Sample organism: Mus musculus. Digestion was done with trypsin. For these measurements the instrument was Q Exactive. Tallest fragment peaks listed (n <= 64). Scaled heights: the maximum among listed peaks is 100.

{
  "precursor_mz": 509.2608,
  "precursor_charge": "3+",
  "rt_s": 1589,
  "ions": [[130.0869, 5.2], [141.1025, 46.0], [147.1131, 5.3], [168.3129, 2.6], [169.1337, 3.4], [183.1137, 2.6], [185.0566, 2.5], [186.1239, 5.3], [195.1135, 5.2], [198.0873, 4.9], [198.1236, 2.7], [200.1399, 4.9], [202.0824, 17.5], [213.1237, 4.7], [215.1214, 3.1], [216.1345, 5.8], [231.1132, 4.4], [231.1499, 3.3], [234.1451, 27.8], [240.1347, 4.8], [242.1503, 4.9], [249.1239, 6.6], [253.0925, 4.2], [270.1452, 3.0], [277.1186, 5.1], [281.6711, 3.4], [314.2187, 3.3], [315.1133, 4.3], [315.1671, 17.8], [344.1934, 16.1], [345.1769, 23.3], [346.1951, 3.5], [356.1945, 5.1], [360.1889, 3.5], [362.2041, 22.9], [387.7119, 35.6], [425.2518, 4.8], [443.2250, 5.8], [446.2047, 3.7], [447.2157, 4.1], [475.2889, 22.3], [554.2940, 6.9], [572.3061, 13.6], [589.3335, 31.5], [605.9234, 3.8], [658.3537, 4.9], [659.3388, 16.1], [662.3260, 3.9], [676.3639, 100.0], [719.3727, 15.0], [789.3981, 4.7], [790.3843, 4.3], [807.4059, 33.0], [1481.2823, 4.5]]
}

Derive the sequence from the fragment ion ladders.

Converting the precursor at m/z 509.2608 (3+) to neutral mass gives 1524.761 Da.

Reading from the C-terminal end, the y series starts at water plus a proton (19.018):
y1 147.1131: +128.0953 = K
y2 234.1451: +87.0320 = S
y3 362.2041: +128.0590 = Q
y4 475.2889: +113.0848 = L/I
y5 589.3335: +114.0446 = N
y6 676.3639: +87.0304 = S
y7 807.4059: +131.0420 = M
Gap between the last y ion and the whole peptide (MH+): 718.36 = an unresolved gap

We read the b series from the N-terminus, starting from a proton (1.007):
b1 186.1239: +185.1166 = K with the terminal +57.02
b2 314.2187: +128.0948 = K
b? 719.3727: +405.1540 = an unresolved gap

Sequence with mass gaps: [+57.0215]-KK<405.1540>MSNLQSK. L = Leu or Ile.

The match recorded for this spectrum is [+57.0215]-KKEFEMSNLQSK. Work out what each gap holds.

405.1540: EFE, 405.154 by calculation
The whole peptide comes to 1524.761 Da, against 1524.761 measured.

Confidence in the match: 0.85
Explained peaks:
  130.09 y1-NH3
  147.11 y1
  186.12 b1
  202.08 SN internal
  216.13 y2-H2O
  234.15 y2
  242.15 LQ internal
  249.12 EF-CO internal
  277.12 EF internal
  314.22 b2
  315.17 SNL internal
  344.19 y3-H2O
  345.18 y3-NH3
  356.19 NLQ internal
  360.19 b5^2+
  362.20 y3
  425.25 b3-H2O
  443.23 SNLQ internal
  446.20 MSNL internal
  475.29 y4
  572.31 y5-NH3
  589.33 y5
  658.35 y6-H2O
  659.34 y6-NH3
  676.36 y6
  719.37 b5
  789.40 y7-H2O
  790.38 y7-NH3
  807.41 y7